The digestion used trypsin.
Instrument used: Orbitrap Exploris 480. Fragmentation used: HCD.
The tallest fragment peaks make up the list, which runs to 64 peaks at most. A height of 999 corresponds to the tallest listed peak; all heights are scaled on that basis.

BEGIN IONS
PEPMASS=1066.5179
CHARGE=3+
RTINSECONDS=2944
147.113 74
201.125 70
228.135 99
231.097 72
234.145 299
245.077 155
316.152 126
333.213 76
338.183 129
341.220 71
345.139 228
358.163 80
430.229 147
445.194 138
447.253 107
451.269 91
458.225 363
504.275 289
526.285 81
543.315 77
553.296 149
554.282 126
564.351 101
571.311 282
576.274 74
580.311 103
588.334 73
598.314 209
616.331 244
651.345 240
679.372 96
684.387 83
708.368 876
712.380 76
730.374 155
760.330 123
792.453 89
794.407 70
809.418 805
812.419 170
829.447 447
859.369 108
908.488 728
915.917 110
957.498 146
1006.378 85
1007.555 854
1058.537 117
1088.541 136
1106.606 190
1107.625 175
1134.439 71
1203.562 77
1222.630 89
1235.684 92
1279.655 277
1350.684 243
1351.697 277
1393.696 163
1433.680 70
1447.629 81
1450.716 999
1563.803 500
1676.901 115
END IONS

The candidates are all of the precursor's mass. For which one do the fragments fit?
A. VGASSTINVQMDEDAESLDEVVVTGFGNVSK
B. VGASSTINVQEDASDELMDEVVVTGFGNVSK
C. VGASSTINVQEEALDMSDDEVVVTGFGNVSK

The peptide is VGASSTINVQMDEDAESLDEVVVTGFGNVSK (A).

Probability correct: 99%
Annotated peaks: y7 at 708.368, y10 at 1007.555, y8 at 809.418, y9 at 908.488, b9 at 829.447, y2 at 234.145, y5 at 504.275, y13+i at 1351.697, b7 at 616.331, y13 at 1350.684, y6 at 651.345, b7-18 at 598.314, y11 at 1106.606, b9-17 at 812.419, b8 at 730.374, int DE at 245.077, y4-17 at 430.229, b10 at 957.498, int ESLD at 445.194, b11 at 1088.541, int SLD at 316.152, y4 at 447.253, b3 at 228.135, y12 at 1235.684, b14 at 1447.629, int LDE at 358.163, b12 at 1203.562, y3 at 333.213, y1 at 147.113, a7 at 588.334, y27-17(2+) at 1433.680, int SL at 201.125